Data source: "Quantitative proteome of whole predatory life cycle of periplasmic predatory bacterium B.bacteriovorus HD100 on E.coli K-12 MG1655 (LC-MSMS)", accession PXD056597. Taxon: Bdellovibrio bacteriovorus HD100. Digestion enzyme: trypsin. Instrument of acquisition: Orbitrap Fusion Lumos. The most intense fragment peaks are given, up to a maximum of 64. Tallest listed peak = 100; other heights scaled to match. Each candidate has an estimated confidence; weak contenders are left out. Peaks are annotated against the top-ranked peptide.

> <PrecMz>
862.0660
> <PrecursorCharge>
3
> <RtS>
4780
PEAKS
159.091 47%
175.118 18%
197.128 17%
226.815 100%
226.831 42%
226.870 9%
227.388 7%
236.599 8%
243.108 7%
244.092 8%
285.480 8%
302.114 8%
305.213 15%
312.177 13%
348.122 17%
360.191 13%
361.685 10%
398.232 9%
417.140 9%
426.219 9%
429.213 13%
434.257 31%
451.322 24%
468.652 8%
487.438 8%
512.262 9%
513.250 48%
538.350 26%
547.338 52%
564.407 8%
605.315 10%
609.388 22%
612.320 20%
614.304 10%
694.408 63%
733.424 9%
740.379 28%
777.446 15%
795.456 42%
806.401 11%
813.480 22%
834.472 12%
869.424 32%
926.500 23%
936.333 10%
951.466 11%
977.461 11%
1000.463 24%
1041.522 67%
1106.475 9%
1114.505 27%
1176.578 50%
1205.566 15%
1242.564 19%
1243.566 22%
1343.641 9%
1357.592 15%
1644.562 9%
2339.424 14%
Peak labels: {"b6": 1041.522, "b3": 694.408, "b2": 547.338, "y4": 513.250, "immonium W": 159.091, "b4": 795.456, "y7": 869.424, "b1": 434.257, "y6": 740.379, "y9": 1114.505, "y8": 1000.463, "b5": 926.500, "y11 M+1": 1243.566, "y5": 612.320, "y11": 1242.564, "y1": 175.118, "internal-TMD": 348.122, "tag ion": 305.213, "y12": 1357.592, "b4-H2O": 777.446, "y2": 312.177, "y6-H2O++": 361.685, "y3": 426.219, "internal-DWD": 417.140, "internal-DGA": 244.092, "internal-DW": 302.114, "internal-GAN": 243.108}
ID: (tmtpro)-EIFTMDWDGANMEQVSNHR (confident, 99%)
Modified residues: a TMTpro tag on the N-terminus | Calculated monoisotopic mass: 2583.1807 Da | Precursor error: -1.8 ppm | Bond coverage: 17 of 18 | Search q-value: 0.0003 | Source protein: Tol-Pal system protein TolB (tolB, Q6MRB2) | Residues: 197-215 | Organism: Bdellovibrio bacteriovorus | Residues whose order the peaks leave open: G9-A10